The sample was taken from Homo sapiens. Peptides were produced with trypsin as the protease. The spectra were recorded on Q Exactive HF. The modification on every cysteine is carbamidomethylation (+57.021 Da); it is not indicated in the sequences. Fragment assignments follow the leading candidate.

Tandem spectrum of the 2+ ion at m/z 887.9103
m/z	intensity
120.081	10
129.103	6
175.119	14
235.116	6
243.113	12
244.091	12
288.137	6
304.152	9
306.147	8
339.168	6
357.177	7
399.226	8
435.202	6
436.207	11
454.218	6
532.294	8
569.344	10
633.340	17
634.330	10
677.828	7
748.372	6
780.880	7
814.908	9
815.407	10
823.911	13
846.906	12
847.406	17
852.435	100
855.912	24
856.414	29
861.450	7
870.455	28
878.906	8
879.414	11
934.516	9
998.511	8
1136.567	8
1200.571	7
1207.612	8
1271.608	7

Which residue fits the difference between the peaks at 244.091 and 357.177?
It works out to 113.086, which fits leucine or isoleucine (L/I) (residue mass 113.084).

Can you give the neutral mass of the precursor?
1773.806 Da, found by subtracting 1.00728 from the m/z and multiplying the difference by 2.

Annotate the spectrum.
175.12  y1
532.29  y4
633.34  y5
748.37  y6
861.45  y7
998.51  y8
1200.57  y10
1271.61  y11
244.09  b2
357.18  b3
569.34  y5-CH4SO
934.52  y8-CH4SO
1136.57  y10-CH4SO
1207.61  y11-CH4SO
339.17  b3-H2O
855.91  precursor-CH4SO++
878.91  precursor-H2O++
856.41  precursor-CH4SO++ isotope
879.41  precursor-H2O++ isotope

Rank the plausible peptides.
ENLM(+15.99)ASDHLDTPM(+15.99)LR 99%

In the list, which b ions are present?
b2 and b3.

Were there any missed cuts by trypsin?
Count: 0.